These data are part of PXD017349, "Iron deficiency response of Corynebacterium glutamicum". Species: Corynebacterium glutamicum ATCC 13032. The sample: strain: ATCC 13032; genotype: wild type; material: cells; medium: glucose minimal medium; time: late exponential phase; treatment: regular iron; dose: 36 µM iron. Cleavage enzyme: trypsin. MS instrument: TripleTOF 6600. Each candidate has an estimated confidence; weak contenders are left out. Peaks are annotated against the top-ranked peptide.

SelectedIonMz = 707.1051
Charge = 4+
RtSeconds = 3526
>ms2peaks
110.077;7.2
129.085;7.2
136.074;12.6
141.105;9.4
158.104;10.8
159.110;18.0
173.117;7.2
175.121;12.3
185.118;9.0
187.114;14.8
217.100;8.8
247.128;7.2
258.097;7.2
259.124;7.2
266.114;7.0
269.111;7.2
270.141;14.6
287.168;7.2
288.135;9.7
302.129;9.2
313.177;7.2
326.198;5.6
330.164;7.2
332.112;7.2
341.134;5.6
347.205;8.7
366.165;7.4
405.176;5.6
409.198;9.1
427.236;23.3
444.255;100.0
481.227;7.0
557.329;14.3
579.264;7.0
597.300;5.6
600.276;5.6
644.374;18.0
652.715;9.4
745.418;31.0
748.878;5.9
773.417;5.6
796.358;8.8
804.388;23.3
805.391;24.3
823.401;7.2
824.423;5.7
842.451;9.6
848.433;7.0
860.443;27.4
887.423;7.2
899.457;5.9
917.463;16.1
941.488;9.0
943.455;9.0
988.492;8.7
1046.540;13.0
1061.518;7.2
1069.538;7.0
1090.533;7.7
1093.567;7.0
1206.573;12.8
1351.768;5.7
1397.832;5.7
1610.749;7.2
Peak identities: y1 at 175.12; y3 at 347.21; y4 at 444.26; y6 at 644.37; y7 at 745.42; y8 at 860.44; y10 at 1046.54; y24 3+ at 899.46; b3 at 405.18; b6 at 804.39; b13 2+ at 805.39; y4-NH3 at 427.24; y8-H2O at 842.45; y9-H2O at 941.49; b13-H2O 2+ at 796.36; internal-TYT at 366.17; Imm-Y at 136.07
Putative peptide: EQFRKDLPTYTDDAVSVDTSIPATR (probable, 90%)
Molecular formula: C122H193N33O44
Theoretical neutral mass: 2824.3879 Da
Precursor mass error: +1.2 ppm
Intensity explained: 46%
Backbone bonds with an ion: 11 of 24
Order not shown by the fragments: Q2-F3, R4-D6, L7-D13, A14-V15, S16-V17, S20-I21, A23-T24